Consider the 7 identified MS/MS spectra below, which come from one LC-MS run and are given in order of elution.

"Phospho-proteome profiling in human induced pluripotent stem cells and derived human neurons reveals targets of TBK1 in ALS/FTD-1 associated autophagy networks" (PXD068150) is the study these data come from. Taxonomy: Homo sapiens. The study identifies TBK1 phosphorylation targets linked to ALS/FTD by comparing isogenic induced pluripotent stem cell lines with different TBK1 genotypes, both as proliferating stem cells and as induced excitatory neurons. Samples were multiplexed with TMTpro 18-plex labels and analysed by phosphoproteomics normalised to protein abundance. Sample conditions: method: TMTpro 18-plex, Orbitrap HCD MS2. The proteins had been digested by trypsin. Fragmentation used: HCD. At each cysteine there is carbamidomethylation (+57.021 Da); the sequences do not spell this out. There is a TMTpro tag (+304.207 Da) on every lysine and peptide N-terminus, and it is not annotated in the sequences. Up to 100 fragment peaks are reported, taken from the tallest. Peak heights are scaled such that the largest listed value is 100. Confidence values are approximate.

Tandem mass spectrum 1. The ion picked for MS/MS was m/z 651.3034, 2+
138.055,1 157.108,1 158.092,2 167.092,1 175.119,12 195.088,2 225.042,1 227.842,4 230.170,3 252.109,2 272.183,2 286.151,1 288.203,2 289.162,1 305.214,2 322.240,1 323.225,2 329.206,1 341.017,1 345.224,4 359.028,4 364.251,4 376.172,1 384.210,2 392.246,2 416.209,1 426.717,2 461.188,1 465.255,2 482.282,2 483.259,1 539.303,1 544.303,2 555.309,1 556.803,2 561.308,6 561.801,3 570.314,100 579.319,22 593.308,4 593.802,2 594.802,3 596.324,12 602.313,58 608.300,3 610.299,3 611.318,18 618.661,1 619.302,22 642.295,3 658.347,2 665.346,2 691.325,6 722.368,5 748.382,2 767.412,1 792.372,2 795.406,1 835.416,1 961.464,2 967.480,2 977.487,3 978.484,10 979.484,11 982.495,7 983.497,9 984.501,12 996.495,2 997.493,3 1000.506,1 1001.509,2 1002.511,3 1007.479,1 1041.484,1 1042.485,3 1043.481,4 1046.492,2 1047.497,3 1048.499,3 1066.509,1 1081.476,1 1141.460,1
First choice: SM[Oxidation]S[Phospho]GGHGLR - 0.95
Theoretical neutral mass: 1300.5920 Da | Precursor mass error: +0.2 ppm | Share of listed intensity explained: 30% | Species: Homo sapiens
Assigned peaks:
175.119: y_1
288.203: y_2
345.224: y_3
482.282: y_4
539.303: y_5
596.324: y_6
392.246: b_1
157.108: y_1-H2O
158.092: y_1-NH3
465.255: y_4-NH3
665.346: y_7-H3PO4
608.300: b_3-H3PO4
364.251: a_1
602.313: prec-H3PO4^2+
619.302: prec-CH4SO^2+
642.295: prec-H2O^2+
252.109: int. GGH
305.214: tag ion

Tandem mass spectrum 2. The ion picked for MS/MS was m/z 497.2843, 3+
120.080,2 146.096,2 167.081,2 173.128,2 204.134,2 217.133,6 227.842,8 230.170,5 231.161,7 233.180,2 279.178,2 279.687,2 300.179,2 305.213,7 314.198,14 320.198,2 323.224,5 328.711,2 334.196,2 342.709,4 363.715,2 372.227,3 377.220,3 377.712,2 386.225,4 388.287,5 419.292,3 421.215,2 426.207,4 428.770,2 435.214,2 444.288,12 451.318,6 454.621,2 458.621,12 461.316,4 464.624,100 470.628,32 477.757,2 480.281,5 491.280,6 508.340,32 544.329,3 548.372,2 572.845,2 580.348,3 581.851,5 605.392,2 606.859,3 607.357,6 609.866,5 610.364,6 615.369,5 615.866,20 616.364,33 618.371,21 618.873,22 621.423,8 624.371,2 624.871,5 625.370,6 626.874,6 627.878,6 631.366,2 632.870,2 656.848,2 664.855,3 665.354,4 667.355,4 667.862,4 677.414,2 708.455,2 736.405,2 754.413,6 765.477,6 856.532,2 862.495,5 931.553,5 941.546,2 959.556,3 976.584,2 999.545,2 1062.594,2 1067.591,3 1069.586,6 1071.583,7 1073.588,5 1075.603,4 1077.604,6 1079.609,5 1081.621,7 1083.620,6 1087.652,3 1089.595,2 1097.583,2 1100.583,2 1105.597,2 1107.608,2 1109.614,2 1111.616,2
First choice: RPS[Phospho]GSLGK - 0.99
Theoretical neutral mass: 1488.8311 Da | Precursor mass error: -0.0 ppm | Share of listed intensity explained: 34% | Species: Homo sapiens
Assigned peaks:
451.318: y_1
508.340: y_2
621.423: y_3
708.455: y_4
765.477: y_5
461.316: b_1
231.161: b_1^2+
279.687: b_2^2+
435.214: b_5^2+
931.553: y_7-H3PO4
314.198: b_3-H3PO4^2+
342.709: b_4-H3PO4^2+
386.225: b_5-H3PO4^2+
426.207: b_5-H2O^2+
941.546: b_7-H3PO4
464.624: prec-H3PO4^3+
491.280: prec-H2O^3+
305.213: tag ion

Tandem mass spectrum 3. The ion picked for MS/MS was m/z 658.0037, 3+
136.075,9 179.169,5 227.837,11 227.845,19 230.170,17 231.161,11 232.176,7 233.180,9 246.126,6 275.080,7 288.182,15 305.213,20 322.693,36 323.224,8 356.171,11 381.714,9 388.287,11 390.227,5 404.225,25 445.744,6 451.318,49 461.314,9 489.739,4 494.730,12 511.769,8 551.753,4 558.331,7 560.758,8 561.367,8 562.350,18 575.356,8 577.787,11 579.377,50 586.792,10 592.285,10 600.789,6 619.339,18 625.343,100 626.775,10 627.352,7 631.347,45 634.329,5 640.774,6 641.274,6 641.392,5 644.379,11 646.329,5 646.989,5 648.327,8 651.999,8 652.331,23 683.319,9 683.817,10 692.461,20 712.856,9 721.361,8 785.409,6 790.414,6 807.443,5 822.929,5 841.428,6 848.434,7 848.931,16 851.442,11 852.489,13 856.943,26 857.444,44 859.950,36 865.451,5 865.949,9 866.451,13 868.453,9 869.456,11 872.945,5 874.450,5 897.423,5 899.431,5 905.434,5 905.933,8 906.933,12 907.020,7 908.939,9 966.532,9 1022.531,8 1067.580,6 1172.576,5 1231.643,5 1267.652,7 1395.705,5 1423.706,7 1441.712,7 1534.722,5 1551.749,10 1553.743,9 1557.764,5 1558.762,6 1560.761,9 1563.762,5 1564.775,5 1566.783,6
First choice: RNS[Phospho]YTNCLQK - 0.99
Theoretical neutral mass: 1970.9894 Da | Precursor mass error: -0.1 ppm | Share of listed intensity explained: 45% | Species: Homo sapiens
Assigned peaks:
451.318: y_1
579.377: y_2
692.461: y_3
852.489: y_4
966.532: y_5
1067.580: y_6
461.314: b_1
231.161: b_1^2+
575.356: b_2
288.182: b_2^2+
560.758: b_6^2+
640.774: b_7^2+
561.367: y_2-H2O
562.350: y_2-NH3
558.331: b_2-NH3
644.379: b_3-H3PO4
322.693: b_3-H3PO4^2+
807.443: b_4-H3PO4
404.225: b_4-H3PO4^2+
494.730: b_5-H2O^2+
1022.531: b_6-H3PO4
511.769: b_6-H3PO4^2+
551.753: b_6-H2O^2+
648.327: b_8-H3PO4^2+
1423.706: b_9-H3PO4
625.343: prec-H3PO4^3+
651.999: prec-H2O^3+
652.331: prec-NH3^3+
275.080: int. NC
136.075: immonium Y
305.213: tag ion
641.274: b_7^2+ 13C

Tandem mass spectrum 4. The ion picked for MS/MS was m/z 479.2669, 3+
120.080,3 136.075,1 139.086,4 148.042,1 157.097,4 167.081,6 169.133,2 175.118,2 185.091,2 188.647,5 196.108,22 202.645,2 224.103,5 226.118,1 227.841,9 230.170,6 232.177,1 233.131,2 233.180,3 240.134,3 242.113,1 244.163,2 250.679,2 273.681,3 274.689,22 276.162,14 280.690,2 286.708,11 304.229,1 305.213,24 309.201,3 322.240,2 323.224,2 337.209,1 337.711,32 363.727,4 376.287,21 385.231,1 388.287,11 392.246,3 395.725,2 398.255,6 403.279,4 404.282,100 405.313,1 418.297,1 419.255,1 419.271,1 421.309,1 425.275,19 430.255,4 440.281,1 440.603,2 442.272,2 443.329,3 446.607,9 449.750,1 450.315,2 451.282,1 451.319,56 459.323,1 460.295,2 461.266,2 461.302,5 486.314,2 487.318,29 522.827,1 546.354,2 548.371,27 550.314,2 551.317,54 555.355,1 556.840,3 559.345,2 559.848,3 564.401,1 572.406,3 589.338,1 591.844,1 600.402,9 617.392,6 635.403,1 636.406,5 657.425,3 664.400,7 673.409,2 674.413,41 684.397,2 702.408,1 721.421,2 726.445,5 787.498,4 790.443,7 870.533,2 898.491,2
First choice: VM[Oxidation]IGS[Phospho]PK - 0.99
Theoretical neutral mass: 1434.7803 Da | Precursor mass error: -1.0 ppm | Share of listed intensity explained: 65% | Species: Homo sapiens
Assigned peaks:
451.319: y_1
548.371: y_2
274.689: y_2^2+
404.282: b_1
551.317: b_2
664.400: b_3
721.421: b_4
617.392: y_3-H3PO4
309.201: y_3-H3PO4^2+
674.413: y_4-H3PO4
337.711: y_4-H3PO4^2+
787.498: y_5-H3PO4
487.318: b_2-CH4SO
600.402: b_3-CH4SO
657.425: b_4-CH4SO
790.443: b_5-H3PO4
376.287: a_1
636.406: a_3
446.607: prec-H3PO4^3+
305.213: tag ion

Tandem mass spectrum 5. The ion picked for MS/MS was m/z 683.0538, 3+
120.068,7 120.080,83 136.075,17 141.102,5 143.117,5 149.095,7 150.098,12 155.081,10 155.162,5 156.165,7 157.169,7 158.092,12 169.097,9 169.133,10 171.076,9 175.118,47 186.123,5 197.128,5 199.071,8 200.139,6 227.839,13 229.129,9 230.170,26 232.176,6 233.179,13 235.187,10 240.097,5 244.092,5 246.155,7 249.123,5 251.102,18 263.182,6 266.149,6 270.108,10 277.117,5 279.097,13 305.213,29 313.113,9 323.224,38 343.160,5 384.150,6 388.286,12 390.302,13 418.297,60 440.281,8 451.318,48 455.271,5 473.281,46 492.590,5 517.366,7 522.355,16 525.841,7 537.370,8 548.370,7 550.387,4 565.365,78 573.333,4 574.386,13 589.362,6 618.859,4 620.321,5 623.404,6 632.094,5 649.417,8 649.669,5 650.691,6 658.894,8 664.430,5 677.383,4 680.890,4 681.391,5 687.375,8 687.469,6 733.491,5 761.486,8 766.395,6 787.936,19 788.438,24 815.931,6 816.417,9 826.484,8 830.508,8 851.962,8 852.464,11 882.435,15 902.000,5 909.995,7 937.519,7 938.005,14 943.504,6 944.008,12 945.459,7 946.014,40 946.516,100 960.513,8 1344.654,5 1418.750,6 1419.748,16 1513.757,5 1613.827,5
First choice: LVGLTGTREEVDQVAR - 0.99
Theoretical neutral mass: 2046.1394 Da | Precursor mass error: +0.1 ppm | Share of listed intensity explained: 27% | Species: Homo sapiens
Assigned peaks:
175.118: y_1
246.155: y_2
473.281: y_4
687.375: y_6
816.417: y_7
945.459: y_8
418.297: b_1
517.366: b_2
574.386: b_3
687.469: b_4
680.890: b_10^2+
787.936: b_12^2+
851.962: b_13^2+
158.092: y_1-NH3
229.129: y_2-NH3
455.271: y_4-H2O
1513.757: y_14-NH3
390.302: a_1
343.160: int. VDQ
305.213: tag ion
681.391: b_10^2+ 13C
788.438: b_12^2+ 13C
852.464: b_13^2+ 13C

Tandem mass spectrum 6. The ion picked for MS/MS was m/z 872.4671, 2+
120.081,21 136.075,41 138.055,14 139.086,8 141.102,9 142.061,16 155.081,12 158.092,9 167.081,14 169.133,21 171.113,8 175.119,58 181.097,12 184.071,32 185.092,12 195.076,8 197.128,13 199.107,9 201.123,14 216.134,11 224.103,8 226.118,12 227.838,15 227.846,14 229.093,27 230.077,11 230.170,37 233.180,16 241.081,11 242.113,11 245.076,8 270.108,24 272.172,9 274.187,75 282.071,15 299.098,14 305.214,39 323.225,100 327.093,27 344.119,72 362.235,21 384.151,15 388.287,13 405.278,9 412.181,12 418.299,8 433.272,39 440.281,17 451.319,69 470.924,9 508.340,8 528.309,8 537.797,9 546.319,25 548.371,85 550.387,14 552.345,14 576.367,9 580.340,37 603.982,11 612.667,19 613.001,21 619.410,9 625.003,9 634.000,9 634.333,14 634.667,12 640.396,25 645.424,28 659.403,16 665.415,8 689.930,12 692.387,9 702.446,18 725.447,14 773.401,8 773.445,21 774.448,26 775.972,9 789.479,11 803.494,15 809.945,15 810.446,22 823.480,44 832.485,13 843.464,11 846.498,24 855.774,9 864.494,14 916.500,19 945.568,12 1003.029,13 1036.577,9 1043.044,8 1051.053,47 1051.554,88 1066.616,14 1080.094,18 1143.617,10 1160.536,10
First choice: QFPPS[Phospho]PSAPK - 0.98
Theoretical neutral mass: 1742.9254 Da | Precursor mass error: -3.3 ppm | Share of listed intensity explained: 21% | Species: Homo sapiens
Assigned peaks:
451.319: y_1
548.371: y_2
619.410: y_3
803.494: y_5
433.272: b_1
580.340: b_2
774.448: b_4
1066.616: y_8-H3PO4
843.464: b_5-H3PO4
405.278: a_1
552.345: a_2
823.480: prec-H3PO4^2+
120.081: immonium F
305.214: tag ion

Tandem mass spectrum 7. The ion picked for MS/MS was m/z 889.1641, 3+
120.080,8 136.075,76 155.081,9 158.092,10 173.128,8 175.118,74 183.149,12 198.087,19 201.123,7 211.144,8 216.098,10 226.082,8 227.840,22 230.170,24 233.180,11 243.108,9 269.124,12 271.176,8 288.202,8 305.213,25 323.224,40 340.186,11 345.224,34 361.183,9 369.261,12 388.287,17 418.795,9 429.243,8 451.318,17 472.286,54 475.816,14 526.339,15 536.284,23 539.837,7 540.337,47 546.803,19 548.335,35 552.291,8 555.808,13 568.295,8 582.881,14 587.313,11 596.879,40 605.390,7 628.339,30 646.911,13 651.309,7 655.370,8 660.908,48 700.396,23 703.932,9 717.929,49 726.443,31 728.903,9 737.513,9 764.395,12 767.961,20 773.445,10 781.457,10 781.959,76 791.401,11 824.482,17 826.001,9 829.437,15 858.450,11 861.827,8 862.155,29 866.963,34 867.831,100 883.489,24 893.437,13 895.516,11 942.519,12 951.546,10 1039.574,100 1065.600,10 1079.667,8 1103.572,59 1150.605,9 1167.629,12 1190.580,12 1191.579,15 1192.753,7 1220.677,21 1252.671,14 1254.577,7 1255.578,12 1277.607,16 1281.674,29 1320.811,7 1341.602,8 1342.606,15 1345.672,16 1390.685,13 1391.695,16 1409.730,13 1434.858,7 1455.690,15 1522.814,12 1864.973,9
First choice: KVNELQNQPLELDTM[Oxidation]LR - 0.99
Theoretical neutral mass: 2664.4766 Da | Precursor mass error: -2.3 ppm | Share of listed intensity explained: 54% | Species: Homo sapiens
Assigned peaks:
175.118: y_1
288.202: y_2
536.284: y_4
651.309: y_5
764.395: y_6
893.437: y_7
1103.572: y_9
552.291: y_9^2+
1345.672: y_11
737.513: b_1
369.261: b_1^2+
418.795: b_2^2+
475.816: b_3^2+
1079.667: b_4
540.337: b_4^2+
1192.753: b_5
596.879: b_5^2+
1320.811: b_6
660.908: b_6^2+
1434.858: b_7
717.929: b_7^2+
781.959: b_8^2+
951.546: b_11^2+
1065.600: b_13^2+
158.092: y_1-NH3
271.176: y_2-NH3
472.286: y_4-CH4SO
587.313: y_5-CH4SO
700.396: y_6-CH4SO
829.437: y_7-CH4SO
942.519: y_8-CH4SO
1039.574: y_9-CH4SO
1167.629: y_10-CH4SO
1281.674: y_11-CH4SO
1409.730: y_12-CH4SO
1522.814: y_13-CH4SO
1864.973: y_16-CH4SO
773.445: b_8-NH3^2+
867.831: prec-CH4SO^3+
883.489: prec-NH3^3+
340.186: int. PLE
568.295: int. PLELD
305.213: tag ion